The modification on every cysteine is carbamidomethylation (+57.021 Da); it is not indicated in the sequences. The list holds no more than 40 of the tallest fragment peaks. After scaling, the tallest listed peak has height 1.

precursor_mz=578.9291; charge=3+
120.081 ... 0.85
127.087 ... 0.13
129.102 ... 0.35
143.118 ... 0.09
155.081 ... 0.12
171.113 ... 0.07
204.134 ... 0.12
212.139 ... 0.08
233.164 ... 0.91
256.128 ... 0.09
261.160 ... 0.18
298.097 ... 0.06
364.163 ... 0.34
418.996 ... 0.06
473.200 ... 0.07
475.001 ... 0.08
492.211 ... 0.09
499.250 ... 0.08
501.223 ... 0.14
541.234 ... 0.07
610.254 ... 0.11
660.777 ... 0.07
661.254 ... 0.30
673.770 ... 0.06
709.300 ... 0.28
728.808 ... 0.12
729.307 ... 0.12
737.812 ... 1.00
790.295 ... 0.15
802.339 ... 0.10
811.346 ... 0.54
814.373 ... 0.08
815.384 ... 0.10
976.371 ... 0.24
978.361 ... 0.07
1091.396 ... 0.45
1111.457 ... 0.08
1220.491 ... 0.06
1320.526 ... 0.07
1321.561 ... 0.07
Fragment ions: y12^2+ at 737.812 | a2 at 233.164 | immonium F at 120.081 | y13^2+ at 811.346 | y8 at 1091.396 | y1-18 at 129.102 | y3 at 364.163 | y5 at 661.254 | y11^2+ at 709.300 | y7 at 976.371 | b2 at 261.160 | y6 at 790.295 | y4 at 501.223 | GP-28 internal at 127.087 | y12-17^2+ at 729.307 | GP internal at 155.081 | y12-18^2+ at 728.808 | y2 at 204.134 | y9^2+ at 610.254 | y13-18^2+ at 802.339 | GPT internal at 256.128 | y12^3+ at 492.211 | y11^3+ at 473.200 | y10^2+ at 660.777 | y10 at 1320.526 | y13^3+ at 541.234 | CH internal at 298.097
Call: IFGPTKDWECHCGK (confidence 0.99)
Precursor mass error: +0.0 ppm
Intensity explained: 88%
Backbone bonds with an ion: 12 of 13
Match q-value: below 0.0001
Protein: DNA-directed RNA polymerase subunit beta' (rpoC, A0ABM5M3F4)
Protein's organism: Bacillus atrophaeus
Precursor neutral mass: 1733.765 Da
Order not fixed by the main ion series: G13-K14

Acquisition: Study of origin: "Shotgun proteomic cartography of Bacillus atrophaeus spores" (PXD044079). Taxonomy: Bacillus atrophaeus ATCC 9372. Cleaved with trypsin. The instrument was Q Exactive HF.